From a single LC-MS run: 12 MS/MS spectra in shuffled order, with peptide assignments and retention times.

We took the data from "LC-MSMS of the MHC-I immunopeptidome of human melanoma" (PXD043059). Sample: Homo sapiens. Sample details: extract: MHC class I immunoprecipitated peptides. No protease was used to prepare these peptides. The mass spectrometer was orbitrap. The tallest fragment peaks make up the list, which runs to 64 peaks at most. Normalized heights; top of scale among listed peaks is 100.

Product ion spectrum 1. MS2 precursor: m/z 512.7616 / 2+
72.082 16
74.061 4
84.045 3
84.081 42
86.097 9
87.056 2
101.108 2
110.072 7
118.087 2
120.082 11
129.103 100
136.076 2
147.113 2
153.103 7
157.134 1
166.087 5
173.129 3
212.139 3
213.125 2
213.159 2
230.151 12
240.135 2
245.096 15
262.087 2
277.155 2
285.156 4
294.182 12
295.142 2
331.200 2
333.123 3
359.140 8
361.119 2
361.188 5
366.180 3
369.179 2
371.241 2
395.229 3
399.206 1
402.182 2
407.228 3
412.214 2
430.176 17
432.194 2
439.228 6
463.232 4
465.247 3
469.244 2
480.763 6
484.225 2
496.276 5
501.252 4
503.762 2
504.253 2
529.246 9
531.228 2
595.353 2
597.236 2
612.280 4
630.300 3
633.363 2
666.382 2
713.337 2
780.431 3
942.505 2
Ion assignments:
ion	m/z
y1	166.087
y2	294.182
y3	395.229
y4	496.276
y5	595.353
y6	666.382
y7	780.431
b2	245.096
b3	359.140
b4	430.176
b5	529.246
b6	630.300
y2-NH3	277.155
b3-CH4SO	295.142
b4-CH4SO	366.180
b5-CH4SO	465.247
b6-H2O	612.280
b7-H2O	713.337
a4	402.182
a5	501.252
p-CH4SO²⁺	480.763
p-H2O²⁺	503.762
p-NH3²⁺	504.253
int NAV	285.156
int TTK	331.200
int M(ox)NA	333.123
int M(ox)NAV	432.194
immonium V	72.082
immonium T	74.061
immonium K-NH3	84.081
immonium N	87.056
immonium K	101.108
immonium F	120.082
Top hit: PM(ox)NAVTTKF
Probability: 0.99
Alternative assignments: n/a
Recorded at 46.7 min

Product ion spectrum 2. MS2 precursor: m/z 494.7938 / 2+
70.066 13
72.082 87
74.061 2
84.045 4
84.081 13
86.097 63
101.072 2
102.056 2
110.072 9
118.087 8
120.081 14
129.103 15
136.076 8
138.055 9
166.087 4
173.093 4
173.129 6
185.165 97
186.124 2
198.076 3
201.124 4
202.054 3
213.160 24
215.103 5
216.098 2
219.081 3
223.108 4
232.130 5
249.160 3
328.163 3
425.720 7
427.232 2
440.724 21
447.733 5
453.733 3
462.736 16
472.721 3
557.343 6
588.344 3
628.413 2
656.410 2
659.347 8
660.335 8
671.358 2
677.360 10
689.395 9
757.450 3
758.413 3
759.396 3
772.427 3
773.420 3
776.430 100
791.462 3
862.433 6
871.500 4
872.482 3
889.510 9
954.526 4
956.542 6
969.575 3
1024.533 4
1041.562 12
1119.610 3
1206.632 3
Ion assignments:
ion	m/z
y1	118.087
y2	232.130
y5	588.344
y6	689.395
y7	776.430
y8	889.510
b2	213.160
b5	557.343
b6	656.410
b7	757.450
b8	871.500
y2-NH3	215.103
y7-H2O	758.413
y7-NH3	759.396
y8-NH3	872.482
a2	185.165
a6	628.413
int LS-CO	173.129
int LS	201.124
int TN	216.098
immonium V	72.082
immonium T	74.061
immonium L/I	86.097
Top hit: VLSTRVTNV
Probability: 0.99
Alternative assignments: n/a
Recorded at 48.6 min

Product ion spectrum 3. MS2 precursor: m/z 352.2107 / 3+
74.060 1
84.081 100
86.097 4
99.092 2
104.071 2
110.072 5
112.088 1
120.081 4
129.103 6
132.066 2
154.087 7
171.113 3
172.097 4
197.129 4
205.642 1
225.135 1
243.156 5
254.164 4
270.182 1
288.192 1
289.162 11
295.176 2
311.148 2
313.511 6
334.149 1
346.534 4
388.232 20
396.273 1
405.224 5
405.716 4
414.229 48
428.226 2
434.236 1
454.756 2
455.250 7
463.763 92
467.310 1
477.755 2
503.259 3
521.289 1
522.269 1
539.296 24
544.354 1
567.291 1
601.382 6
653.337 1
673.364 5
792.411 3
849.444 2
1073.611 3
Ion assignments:
ion	m/z
y3	388.232
y4	503.259
y6	673.364
y8²⁺	463.763
y8-H2O²⁺	454.756
y8-NH3²⁺	455.250
p-NH3³⁺	346.534
int PRGID	539.296
int PRGIDN	653.337
immonium K-NH3	84.081
immonium L/I	86.097
immonium R-NH3	112.088
Top hit: KPRGIDNRV
Probability: 0.99
Alternative assignments: n/a
Recorded at 22.6 min

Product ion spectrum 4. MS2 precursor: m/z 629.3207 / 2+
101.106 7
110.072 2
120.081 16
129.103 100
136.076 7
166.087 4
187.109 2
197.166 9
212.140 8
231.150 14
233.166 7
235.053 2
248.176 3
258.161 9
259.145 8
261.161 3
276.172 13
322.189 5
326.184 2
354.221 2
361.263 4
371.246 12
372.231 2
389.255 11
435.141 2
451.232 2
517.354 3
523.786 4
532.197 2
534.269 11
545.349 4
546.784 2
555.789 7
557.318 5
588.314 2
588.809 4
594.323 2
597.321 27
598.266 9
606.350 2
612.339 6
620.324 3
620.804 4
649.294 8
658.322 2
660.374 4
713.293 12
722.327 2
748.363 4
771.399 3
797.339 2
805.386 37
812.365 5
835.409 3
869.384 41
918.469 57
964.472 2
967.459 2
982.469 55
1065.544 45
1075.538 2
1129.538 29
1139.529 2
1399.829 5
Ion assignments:
ion	m/z
y1	166.087
y2	322.189
y3	451.232
y4	598.266
y5	713.293
y6	812.365
y7	869.384
y8	982.469
y9	1129.538
b2	276.172
b3	389.255
b5	545.349
b6	660.374
b9²⁺	546.784
y4-CH4SO	534.269
y5-CH4SO	649.294
y6-CH4SO	748.363
y7-CH4SO	805.386
y8-CH4SO	918.469
y9-CH4SO	1065.544
b2-H2O	258.161
b2-NH3	259.145
b3-H2O	371.246
b3-NH3	372.231
a1	101.106
a2	248.176
a3	361.263
a5	517.354
p-CH4SO²⁺	597.321
p-NH3²⁺	620.804
immonium F	120.081
Top hit: KFLGVDM(ox)ERF
Probability: 0.99
Alternative assignments: n/a
Recorded at 60.7 min

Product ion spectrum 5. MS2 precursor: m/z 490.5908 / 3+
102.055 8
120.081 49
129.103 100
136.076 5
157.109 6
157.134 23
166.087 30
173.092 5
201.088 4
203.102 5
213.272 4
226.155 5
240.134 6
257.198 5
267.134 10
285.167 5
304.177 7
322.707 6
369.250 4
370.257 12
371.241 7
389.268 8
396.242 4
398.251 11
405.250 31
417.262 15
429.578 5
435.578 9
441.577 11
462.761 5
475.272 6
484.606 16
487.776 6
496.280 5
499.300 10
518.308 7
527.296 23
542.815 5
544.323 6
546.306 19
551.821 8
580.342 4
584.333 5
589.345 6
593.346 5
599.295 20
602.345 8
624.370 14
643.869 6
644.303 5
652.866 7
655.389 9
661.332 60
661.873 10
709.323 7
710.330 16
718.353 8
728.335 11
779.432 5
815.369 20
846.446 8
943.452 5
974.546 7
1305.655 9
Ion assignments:
ion	m/z
y1	166.087
y4	599.295
y5	728.335
y6	815.369
b2	285.167
b3	398.251
b4	527.296
b5	655.389
y5-H2O	710.330
a3	370.257
a4	499.300
immonium E	102.055
immonium F	120.081
immonium Y	136.076
Top hit: RQIEKSEYRNF
Probability: 0.99
Alternative assignments: n/a
Recorded at 34.2 min

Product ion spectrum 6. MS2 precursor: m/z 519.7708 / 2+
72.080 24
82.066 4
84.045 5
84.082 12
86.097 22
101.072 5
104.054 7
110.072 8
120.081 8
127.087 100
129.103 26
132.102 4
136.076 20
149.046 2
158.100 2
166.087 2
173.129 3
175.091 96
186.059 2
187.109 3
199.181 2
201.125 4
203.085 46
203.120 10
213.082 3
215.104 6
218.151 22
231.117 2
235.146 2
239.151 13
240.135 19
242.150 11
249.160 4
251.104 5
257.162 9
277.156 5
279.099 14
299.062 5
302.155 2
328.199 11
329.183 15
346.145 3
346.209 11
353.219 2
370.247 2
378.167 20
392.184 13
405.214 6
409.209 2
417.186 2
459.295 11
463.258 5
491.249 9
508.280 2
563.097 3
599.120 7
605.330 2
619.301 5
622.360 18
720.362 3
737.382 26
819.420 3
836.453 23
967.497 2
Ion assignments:
ion	m/z
y2	218.151
y3	346.209
y4	459.295
y5	622.360
y6	737.382
y7	836.453
y8	967.497
b2	203.085
b3	302.155
b4	417.186
y2-NH3	201.125
y3-H2O	328.199
y3-NH3	329.183
y5-NH3	605.330
y6-NH3	720.362
y7-NH3	819.420
a2	175.091
int VD-CO	187.109
int MV-CO	203.120
int VD	215.104
int MV	231.117
int LQ	242.150
int YL-CO	249.160
int DY-CO	251.104
int QK	257.162
int YL	277.156
int DY	279.099
int MVD	346.145
int LQK	370.247
int VDY	378.167
int DYL	392.184
int YLQ	405.214
int VDYL	491.249
immonium V	72.080
immonium Q-NH3	84.045
immonium K-NH3	84.082
immonium L/I	86.097
immonium Q	101.072
immonium M	104.054
immonium Y	136.076
Top hit: AMVDYLQKA
Probability: 0.99
Alternative assignments: n/a
Recorded at 61.3 min

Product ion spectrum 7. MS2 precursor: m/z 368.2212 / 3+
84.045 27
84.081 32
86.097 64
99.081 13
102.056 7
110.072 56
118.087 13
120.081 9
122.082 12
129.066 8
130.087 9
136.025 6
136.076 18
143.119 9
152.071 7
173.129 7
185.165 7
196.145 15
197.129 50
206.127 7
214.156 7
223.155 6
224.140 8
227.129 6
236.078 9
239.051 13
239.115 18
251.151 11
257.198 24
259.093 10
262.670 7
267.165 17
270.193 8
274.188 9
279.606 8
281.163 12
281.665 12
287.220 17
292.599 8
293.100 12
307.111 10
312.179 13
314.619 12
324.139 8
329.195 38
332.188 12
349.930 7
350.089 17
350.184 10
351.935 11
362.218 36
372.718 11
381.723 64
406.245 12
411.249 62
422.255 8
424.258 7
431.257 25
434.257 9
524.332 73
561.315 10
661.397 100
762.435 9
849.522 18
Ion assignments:
ion	m/z
y1	118.087
y2	274.188
y3	411.249
y3²⁺	206.127
y4	524.332
y4²⁺	262.670
y5	661.397
y6	762.435
y6²⁺	381.723
y7²⁺	431.257
y6-H2O²⁺	372.718
y7-H2O²⁺	422.255
b2-H2O	224.140
b4-H2O	424.258
b5-H2O	561.315
b5-H2O²⁺	281.163
a2	214.156
p-H2O³⁺	362.218
int HL-CO	223.155
int TH	239.115
int HL	251.151
immonium Q-NH3	84.045
immonium L/I	86.097
immonium H	110.072
Top hit: QLVTHLHRV
Probability: 0.99
Alternative assignments: n/a
Recorded at 35.4 min

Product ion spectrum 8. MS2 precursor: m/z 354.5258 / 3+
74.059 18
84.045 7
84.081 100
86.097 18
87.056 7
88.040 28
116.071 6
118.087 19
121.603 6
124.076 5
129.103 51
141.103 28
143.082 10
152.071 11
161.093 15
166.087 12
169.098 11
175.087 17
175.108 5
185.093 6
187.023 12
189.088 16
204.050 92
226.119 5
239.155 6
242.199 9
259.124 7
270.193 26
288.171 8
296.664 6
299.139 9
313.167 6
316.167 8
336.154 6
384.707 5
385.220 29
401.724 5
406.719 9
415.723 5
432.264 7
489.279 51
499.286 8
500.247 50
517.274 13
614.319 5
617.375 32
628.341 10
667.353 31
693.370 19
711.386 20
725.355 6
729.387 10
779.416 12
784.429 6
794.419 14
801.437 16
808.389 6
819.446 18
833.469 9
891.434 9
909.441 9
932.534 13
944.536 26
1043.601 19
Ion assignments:
ion	m/z
y1	118.087
b2	270.193
b3	385.220
b4	500.247
b5	628.341
b6	729.387
b7²⁺	415.723
b6-H2O	711.386
b7-H2O²⁺	406.719
a2	242.199
immonium T	74.059
immonium K-NH3	84.081
immonium L/I	86.097
immonium N	87.056
immonium D	88.040
Top hit: RLDDKTTNV
Probability: 0.99
Alternative assignments: n/a
Recorded at 28.3 min

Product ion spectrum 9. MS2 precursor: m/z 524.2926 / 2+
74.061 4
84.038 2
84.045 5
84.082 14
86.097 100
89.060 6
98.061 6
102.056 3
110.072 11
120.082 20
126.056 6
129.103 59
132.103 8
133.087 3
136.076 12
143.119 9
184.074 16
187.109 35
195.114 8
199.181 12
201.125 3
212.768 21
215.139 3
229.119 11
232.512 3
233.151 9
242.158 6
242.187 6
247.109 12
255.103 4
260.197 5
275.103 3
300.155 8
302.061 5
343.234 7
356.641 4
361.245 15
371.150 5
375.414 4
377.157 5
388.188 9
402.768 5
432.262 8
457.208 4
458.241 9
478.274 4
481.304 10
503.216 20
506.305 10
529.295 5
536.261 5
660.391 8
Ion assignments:
ion	m/z
y1	132.103
y2	233.151
y3	361.245
y6	660.391
b2	275.103
b3	388.188
b4	503.216
y2-H2O	215.139
y3-H2O	343.234
a1	84.045
a2	247.109
int LDA	300.155
immonium T	74.061
immonium K-NH3	84.082
immonium L/I	86.097
immonium Y	136.076
Top hit: (pyro)-QYLDALKTL
Probability: 0.99
Alternative assignments: n/a
Recorded at 97.1 min

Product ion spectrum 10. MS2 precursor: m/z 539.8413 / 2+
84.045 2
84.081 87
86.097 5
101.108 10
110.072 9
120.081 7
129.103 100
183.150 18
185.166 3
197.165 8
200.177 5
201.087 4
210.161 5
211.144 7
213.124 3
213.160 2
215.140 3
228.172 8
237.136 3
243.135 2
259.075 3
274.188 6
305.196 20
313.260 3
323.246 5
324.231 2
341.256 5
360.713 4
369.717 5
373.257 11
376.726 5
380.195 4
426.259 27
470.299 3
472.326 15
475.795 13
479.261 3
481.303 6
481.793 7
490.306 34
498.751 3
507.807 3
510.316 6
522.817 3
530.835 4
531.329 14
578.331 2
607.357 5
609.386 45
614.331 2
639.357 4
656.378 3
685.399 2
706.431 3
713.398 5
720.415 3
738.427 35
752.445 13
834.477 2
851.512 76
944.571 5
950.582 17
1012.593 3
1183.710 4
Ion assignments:
ion	m/z
y2	274.188
y3	373.257
y4	472.326
y5	609.386
y5²⁺	305.196
y6	738.427
y6²⁺	369.717
y7	851.512
y7²⁺	426.259
y8	950.582
y8²⁺	475.795
b2	228.172
b3	341.256
b4	470.299
b5	607.357
b6	706.431
b8²⁺	481.303
y6-H2O	720.415
y6-H2O²⁺	360.713
b2-H2O	210.161
b2-NH3	211.144
b3-H2O	323.246
b3-NH3	324.231
b8-NH3	944.571
a1	101.108
a2	200.177
a3	313.260
p-H2O²⁺	530.835
p-NH3²⁺	531.329
int VL-CO	185.166
int VL	213.160
int LE-CO	215.140
int HV	237.136
int LE	243.135
int LEH	380.195
int VLEH	479.261
immonium E-H2O	84.045
immonium K-NH3	84.081
immonium L/I	86.097
immonium H	110.072
Top hit: KVLEHVVRV
Probability: 0.99
Alternative assignments: n/a
Recorded at 40.7 min

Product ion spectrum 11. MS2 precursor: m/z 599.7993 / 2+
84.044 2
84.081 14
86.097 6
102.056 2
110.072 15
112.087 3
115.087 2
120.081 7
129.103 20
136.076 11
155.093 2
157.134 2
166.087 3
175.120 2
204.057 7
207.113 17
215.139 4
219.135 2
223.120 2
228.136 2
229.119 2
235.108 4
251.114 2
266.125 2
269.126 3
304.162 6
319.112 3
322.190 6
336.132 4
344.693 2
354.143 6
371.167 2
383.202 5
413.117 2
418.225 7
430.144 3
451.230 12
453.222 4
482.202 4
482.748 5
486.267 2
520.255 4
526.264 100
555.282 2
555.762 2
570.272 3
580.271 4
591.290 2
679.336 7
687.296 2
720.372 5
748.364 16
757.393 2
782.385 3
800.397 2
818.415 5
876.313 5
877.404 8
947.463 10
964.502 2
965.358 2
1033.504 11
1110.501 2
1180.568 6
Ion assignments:
ion	m/z
y1	166.087
y2	322.190
y3	451.230
y4	580.271
y5	679.336
y6²⁺	418.225
y7	964.502
y7²⁺	482.748
b2	235.108
b4	520.255
b6	748.364
b7	877.404
b8	1033.504
y6-NH3	818.415
y7-NH3	947.463
y8-NH3	1110.501
y8-H2O²⁺	555.282
y8-NH3²⁺	555.762
a2	207.113
a6	720.372
p-NH3²⁺	591.290
immonium E-H2O	84.044
immonium E	102.056
immonium R-NH3	112.087
immonium F	120.081
immonium Y	136.076
Top hit: AYERVEERF
Probability: 0.99
Alternative assignments: n/a
Recorded at 43.8 min

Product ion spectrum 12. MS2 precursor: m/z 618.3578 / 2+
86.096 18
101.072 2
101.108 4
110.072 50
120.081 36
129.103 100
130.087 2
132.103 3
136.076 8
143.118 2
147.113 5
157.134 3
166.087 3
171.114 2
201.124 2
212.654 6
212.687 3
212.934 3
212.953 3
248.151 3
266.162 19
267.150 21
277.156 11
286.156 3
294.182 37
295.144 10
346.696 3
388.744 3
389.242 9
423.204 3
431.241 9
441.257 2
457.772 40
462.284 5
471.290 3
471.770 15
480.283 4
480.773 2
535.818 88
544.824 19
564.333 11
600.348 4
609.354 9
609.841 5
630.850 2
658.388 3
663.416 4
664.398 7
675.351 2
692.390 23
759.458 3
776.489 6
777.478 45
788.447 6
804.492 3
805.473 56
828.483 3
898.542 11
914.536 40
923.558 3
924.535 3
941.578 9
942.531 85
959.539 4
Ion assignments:
ion	m/z
y1	166.087
y2	294.182
y3	431.241
y6	828.483
y7	941.578
y7²⁺	471.290
y8²⁺	544.824
b2	295.144
b4	564.333
b5	692.390
b5²⁺	346.696
b6	805.473
b7	942.531
b7²⁺	471.770
b8²⁺	535.818
y2-NH3	277.156
b6-NH3	788.447
a2	267.150
a5	664.398
a6	777.478
a7	914.536
p-H2O²⁺	609.354
p-NH3²⁺	609.841
int HK	266.162
immonium L/I	86.096
immonium Q	101.072
immonium K	101.108
immonium H	110.072
immonium F	120.081
Top hit: FFIRQIHKF
Probability: 0.99
Alternative assignments: n/a
Recorded at 58.7 min